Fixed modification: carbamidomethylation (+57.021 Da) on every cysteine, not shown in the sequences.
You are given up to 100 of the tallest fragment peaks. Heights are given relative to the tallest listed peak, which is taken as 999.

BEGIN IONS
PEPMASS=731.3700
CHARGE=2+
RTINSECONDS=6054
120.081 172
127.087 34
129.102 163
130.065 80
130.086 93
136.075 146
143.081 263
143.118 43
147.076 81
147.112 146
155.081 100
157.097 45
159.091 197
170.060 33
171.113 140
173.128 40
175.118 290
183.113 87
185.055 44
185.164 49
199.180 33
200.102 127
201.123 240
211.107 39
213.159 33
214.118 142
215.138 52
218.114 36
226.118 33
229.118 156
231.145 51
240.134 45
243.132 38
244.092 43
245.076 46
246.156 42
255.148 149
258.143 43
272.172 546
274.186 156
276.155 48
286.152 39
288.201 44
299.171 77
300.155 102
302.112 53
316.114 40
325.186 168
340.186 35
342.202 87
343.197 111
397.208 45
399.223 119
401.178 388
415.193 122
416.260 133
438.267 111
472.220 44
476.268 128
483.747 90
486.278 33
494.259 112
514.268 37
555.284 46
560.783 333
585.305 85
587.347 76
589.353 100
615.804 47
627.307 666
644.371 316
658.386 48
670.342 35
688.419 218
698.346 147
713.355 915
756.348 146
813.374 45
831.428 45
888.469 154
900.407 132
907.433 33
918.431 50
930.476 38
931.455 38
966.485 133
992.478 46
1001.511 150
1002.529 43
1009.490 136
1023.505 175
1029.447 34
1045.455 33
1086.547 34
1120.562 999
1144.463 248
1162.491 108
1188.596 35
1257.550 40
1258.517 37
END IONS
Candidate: (carb)-VAQPGPLEPEEPR
Chance of being right: 0.99
Modified residues: carbamylation on the N-terminus; Molecular formula: C63H100N18O22; Theoretical neutral mass: 1460.7260 Da; Explained intensity: 32%; Source protein: DDRGK domain-containing protein 1 (DDRGK1, Q96HY6); Observed mass: 1460.725 Da; Order not shown by the fragments: P6-L7, P9-E11
Assigned peaks: 143.08 [b1]; 175.12 [y1]; 214.12 [b2]; 272.17 [y2]; 340.19 [internal PLE]; 397.21 [internal GPLE]; 483.75 [y8^2]; 494.26 [internal PGPLE]; 560.78 [y10^2]; 615.80 [y11-18^2]; 627.31 [y5]; 756.35 [y6]; 966.49 [y8]; 1023.51 [y9]; 1120.56 [y10]

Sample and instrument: In terms of species, the sample is from Homo sapiens. The sample: run type: fraction series; strain: HEK293; material: cells; dose: 250 µg peptide; fraction: 01. Cleavage enzyme: trypsin. Fragmentation: HCD.